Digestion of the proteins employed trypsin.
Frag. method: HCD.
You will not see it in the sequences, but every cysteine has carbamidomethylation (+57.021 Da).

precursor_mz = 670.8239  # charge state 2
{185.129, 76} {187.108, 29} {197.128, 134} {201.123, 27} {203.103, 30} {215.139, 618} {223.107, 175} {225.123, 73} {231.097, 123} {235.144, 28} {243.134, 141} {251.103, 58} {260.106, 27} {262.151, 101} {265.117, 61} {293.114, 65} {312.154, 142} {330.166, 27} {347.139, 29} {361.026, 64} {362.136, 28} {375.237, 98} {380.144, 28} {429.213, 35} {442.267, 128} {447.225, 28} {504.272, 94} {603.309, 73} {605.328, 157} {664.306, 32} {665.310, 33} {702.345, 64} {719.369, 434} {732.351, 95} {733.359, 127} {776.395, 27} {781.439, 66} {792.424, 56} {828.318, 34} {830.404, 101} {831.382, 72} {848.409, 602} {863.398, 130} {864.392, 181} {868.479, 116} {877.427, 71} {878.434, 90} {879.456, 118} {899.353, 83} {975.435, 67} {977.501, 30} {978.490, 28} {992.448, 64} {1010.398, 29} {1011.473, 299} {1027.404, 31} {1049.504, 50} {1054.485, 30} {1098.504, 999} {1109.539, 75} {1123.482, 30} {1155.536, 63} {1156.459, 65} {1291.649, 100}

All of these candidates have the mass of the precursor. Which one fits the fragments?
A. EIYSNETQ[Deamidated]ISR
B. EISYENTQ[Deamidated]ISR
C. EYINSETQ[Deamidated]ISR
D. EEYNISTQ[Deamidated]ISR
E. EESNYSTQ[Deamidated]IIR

B, peptide EISYENTQ[Deamidated]ISR. Count the b and y ions that match: 7 for A, 10 for B, 5 for C, 4 for D and 0 for E.

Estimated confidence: 99%
What each peak is:
int. IS	201.123
int. TQ[Deamidated]-CO	203.103
a2	215.139
int. SY-CO	223.107
b2-H2O	225.123
int. TQ[Deamidated]	231.097
b2	243.134
int. SY	251.103
y2	262.151
int. YE-CO	265.117
int. YE	293.114
b3-H2O	312.154
b3	330.166
int. SYE-H2O	362.136
y3	375.237
int. SYE	380.144
y4	504.272
y5	605.328
y6-NH3	702.345
y6	719.369
y7-H2O	830.404
y7-NH3	831.382
y7	848.409
y8	1011.473
y9	1098.504